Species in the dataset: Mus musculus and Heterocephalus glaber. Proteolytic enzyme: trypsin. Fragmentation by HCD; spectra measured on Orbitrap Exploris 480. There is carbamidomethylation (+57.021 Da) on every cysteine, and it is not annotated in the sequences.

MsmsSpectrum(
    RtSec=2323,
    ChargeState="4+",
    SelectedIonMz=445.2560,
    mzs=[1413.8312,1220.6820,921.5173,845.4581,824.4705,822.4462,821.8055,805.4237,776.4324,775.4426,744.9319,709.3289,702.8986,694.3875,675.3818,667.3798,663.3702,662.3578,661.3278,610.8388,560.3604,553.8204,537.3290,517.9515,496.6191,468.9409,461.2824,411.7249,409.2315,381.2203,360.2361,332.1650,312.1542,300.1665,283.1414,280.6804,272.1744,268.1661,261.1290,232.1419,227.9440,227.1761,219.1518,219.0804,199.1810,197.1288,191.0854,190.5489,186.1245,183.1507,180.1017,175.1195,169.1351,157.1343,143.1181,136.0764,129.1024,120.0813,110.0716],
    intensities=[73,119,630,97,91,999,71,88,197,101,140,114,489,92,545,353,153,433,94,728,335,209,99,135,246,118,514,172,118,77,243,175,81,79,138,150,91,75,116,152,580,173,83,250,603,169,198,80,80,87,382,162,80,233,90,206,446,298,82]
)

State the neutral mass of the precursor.
The neutral mass is 1776.995 Da, from (m/z − 1.00728) × 4.

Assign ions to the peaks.
822.45,y7
610.84,y11²⁺
921.52,y8
199.18,a2
675.38,y6
461.28,y4
702.90,y13²⁺
667.38,y12²⁺
560.36,y5
120.08,immonium F
219.08,internal-M[Oxidation]A
360.24,y3
553.82,y10²⁺
191.09,internal-M[Oxidation]A-CO
776.43,y14²⁺
332.17,internal-LM[Oxidation]A
227.18,b2
411.72,y7²⁺
175.12,y1
232.14,y2
280.68,y5²⁺
517.95,y14³⁺
1220.68,y11
468.94,y13³⁺
261.13,internal-LM[Oxidation]
694.39,y13-NH3²⁺
805.42,y7-NH3
186.12,internal-GK
300.17,internal-NGK

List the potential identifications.
ILM[Oxidation]AINGKVFDVTKGR
P(correct): 99%

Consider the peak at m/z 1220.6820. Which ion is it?
m/z 1220.6820, ion y11, the last 11 residues (NGKVFDVTKGR), charge 1+.